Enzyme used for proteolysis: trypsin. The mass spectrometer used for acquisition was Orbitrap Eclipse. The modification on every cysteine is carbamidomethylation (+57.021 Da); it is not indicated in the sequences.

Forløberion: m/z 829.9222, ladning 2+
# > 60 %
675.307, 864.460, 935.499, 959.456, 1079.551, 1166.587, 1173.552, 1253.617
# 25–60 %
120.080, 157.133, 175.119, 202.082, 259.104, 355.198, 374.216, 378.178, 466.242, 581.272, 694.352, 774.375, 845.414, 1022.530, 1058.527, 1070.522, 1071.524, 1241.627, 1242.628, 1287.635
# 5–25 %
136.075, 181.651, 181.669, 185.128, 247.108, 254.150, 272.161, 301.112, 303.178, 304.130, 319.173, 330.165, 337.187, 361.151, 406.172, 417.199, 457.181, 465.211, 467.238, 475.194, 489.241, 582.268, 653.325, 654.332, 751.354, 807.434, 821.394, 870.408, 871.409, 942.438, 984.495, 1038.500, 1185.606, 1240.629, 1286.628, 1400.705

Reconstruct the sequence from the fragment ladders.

The precursor ion (m/z 829.9222, charge 2+) has a neutral mass of 1657.830 Da.

y ladder from the C-terminus, baseline water + proton = 19.018:
y1 175.119: +156.101 = R
y2 303.178: +128.059 = Q
y3 374.216: +71.038 = A
y4 489.241: +115.025 = D
y? 675.307: +186.066 = a mass that would fit W, or A + D, or E + G
y? 774.375: +99.068 = V
y? 845.414: +71.039 = A
y? 959.456: +114.042 = N
y? 1058.527: +99.071 = V
y? 1173.552: +115.025 = D
y? 1286.628: +113.076 = L/I
Interval from the last y ion to the full peptide (MH+): 372.21 = a gap that this step does not resolve

b series, read from the N-terminus, beginning at a proton (1.007):
b2 185.128: +184.121 = a mass that would fit A + L/I
b3 272.161: +87.033 = S

From b 272.161, y 1286.628 and the neutral mass: 101.06 = T

So far the sequence reads <184.121>STLDVNAV<186.066>DAQR, with masses in place of the unread parts. Read L as L or I.

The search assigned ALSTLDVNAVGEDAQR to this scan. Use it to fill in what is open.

AL weighs 184.121, for the gap of 184.121.
GE weighs 186.064, for the gap of 186.066.
Peptide mass: 1657.827 Da (calculated).

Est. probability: 0.99
Explained peaks: 959.456 y9, 675.307 y6, 1173.552 y11, 694.352 y13++, 175.119 y1, 774.375 y7, 1058.527 y10, 157.133 a2, 845.414 y8, 374.216 y3, 355.198 b4-H2O, 1287.635 y12 iso1, 1286.628 y12, 185.128 b2, 417.199 int STLD, 303.178 y2, 254.150 b3-H2O, 489.241 y4, 272.161 b3, 942.438 y9-NH3, 330.165 int TLD